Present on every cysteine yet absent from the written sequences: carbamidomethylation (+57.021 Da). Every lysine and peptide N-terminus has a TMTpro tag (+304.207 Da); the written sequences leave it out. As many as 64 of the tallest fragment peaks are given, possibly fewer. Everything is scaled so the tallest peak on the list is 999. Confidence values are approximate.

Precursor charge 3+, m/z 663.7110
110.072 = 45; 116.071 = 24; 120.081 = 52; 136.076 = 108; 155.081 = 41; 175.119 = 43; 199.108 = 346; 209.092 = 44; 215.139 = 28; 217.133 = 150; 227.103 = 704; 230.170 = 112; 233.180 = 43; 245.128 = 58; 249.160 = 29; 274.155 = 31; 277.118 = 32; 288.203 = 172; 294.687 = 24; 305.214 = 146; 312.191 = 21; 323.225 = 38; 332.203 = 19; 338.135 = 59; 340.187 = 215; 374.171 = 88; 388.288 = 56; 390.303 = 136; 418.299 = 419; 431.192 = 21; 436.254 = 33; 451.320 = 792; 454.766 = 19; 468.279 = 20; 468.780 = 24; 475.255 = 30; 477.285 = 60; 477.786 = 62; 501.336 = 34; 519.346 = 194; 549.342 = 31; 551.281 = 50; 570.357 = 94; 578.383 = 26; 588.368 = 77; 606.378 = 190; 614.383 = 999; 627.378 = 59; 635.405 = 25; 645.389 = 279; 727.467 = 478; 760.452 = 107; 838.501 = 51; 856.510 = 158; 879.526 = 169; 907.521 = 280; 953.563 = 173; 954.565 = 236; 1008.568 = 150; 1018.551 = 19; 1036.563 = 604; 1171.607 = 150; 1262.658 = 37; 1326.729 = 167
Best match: ITSGPFEPELYK
Match probability: 0.99
Competing matches: n/a
PTMs: only the fixed ones
Monoisotopic mass: 1988.1116 Da
Error: -0.2 ppm
Explained intensity: 84%
From protein: Proliferation-associated protein 2G4 (PA2G4, A0A9F5II17)
Position in protein: 279-290
Organism: Python bivittatus
Precursor neutral mass: 1988.111 Da
Annotation:
120.081 → imm F
136.076 → imm Y
155.081 → GP internal
199.108 → EP-CO internal
209.092 → EP-H2O internal
217.133 → PF-CO internal
227.103 → EP internal
245.128 → PF internal
277.118 → FE internal
305.214 → intact tag
340.187 → PEL internal
374.171 → PFE internal
390.303 → a1
418.299 → b1
431.192 → GPFE internal
451.320 → y1
468.279 → y5-H2O^2+
477.285 → y5^2+
477.786 → y5^2+ isotope
501.336 → b2-H2O
519.346 → b2
578.383 → a3
588.368 → b3-H2O
606.378 → b3
614.383 → y2
645.389 → b4-H2O
727.467 → y3
760.452 → b5
838.501 → y4-H2O
856.510 → y4
879.526 → a6
907.521 → b6
953.563 → y5
1008.568 → a7
1018.551 → b7-H2O
1036.563 → b7
1262.658 → b9
1326.729 → y8

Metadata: The analysed material came from Python bivittatus. Recorded for this sample: material: heart ventricle tissue; mixed: pooled feeding timepoints (TMT multiplex). Protease used: trypsin. The instrument in this experiment was Q Exactive HF-X. Peaks come from MaxQuant's processed lists, in which most multiply charged fragments are given as 1+.